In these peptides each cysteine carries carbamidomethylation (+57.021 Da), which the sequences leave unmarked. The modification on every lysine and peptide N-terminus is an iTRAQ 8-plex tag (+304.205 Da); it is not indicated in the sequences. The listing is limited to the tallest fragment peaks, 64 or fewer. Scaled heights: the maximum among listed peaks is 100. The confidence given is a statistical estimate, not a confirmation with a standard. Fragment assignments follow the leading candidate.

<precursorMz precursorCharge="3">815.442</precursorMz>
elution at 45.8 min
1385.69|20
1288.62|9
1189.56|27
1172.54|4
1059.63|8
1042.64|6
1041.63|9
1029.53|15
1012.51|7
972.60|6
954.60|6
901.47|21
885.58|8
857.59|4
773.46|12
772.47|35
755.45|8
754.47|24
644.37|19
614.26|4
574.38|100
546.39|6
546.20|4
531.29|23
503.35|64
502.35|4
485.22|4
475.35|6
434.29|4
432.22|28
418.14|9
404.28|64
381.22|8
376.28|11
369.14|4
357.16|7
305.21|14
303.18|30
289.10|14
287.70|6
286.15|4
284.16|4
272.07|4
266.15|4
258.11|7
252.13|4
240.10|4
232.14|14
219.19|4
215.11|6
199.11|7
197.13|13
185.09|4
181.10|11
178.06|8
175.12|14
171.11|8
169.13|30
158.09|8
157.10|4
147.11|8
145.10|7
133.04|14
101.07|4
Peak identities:
574.38	b3
404.28	b1
503.35	b2
169.13	int PV-CO
303.18	y3
432.22	y4
1189.56	y10
754.47	b5-H2O
531.29	y5
901.47	y8
1385.69	y12
644.37	y6
1029.53	y9
232.14	y2
133.04	imm(C(cam))
289.10	int CQ
175.12	y1
197.13	int PV
181.10	int PT-H2O
376.28	a1
1041.63	b8-H2O
1288.62	y11
418.14	int CQE
885.58	b6
158.09	y1-NH3
171.11	int VA
1059.63	b8
1012.51	y9-NH3
357.16	int PVC
199.11	int PT
258.11	int QE
546.39	a3
475.35	a2
954.60	b7-H2O
972.60	b7
215.11	y2-NH3
101.07	imm(Q)
185.09	int SP
266.15	y5^2
614.26	int PVCQE
485.22	int PVCQ
286.15	y3-NH3
1172.54	y10-NH3
157.10	int SP-CO
284.16	int SPV
546.20	int CQEQ
240.10	int QE-H2O
Best match: VVAPTISSPVCQEQLVEAGR (99%)
PTMs: only the fixed ones
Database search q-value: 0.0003
Neutral mass: 2443.304 Da
Residues the ladder does not order: P4-I6, E13-Q14

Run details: Origin (species): Capra hircus. Experimental condition: strain: Anhui white goat; material: ovary; itraq mix: prepubertal and pubertal ovaries. Cleaved with trypsin. The data come from Q Exactive HF.